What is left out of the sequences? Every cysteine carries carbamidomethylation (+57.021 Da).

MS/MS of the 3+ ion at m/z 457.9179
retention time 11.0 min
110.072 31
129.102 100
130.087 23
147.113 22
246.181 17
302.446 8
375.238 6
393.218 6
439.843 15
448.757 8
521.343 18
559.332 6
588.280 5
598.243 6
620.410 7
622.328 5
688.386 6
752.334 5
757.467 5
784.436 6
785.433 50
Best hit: KDNEQHVFKVK
Reliability: high
Other possibilities: none found
Modified residues: none
Formula: C61H98N18O18
Monoisotopic mass: 1370.7306 Da
Share of listed intensity explained: 69%
Bonds covered: 6 of 10
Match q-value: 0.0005
Order taken from the database: D2-Q5, F8-K9
Peak assignments: 110.072 -> immonium H, 129.102 -> y_1-H2O, 130.087 -> y_1-NH3, 147.113 -> y_1, 246.181 -> y_2, 375.238 -> int(VFK), 521.343 -> y_4, 598.243 -> b_5-NH3, 620.410 -> y_5, 622.328 -> y_10²⁺, 752.334 -> b_6, 757.467 -> y_6

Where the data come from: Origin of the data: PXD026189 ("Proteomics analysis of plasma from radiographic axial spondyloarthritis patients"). Organism: Homo sapiens. Plasma depleted of six abundant proteins (Hu6 affinity cartridge), short SDS-PAGE migration, single band excised, trypsin digestion, label-free LC-MS/MS on Q Exactive HF. The proteins had been digested by trypsin. Run on Q Exactive HF.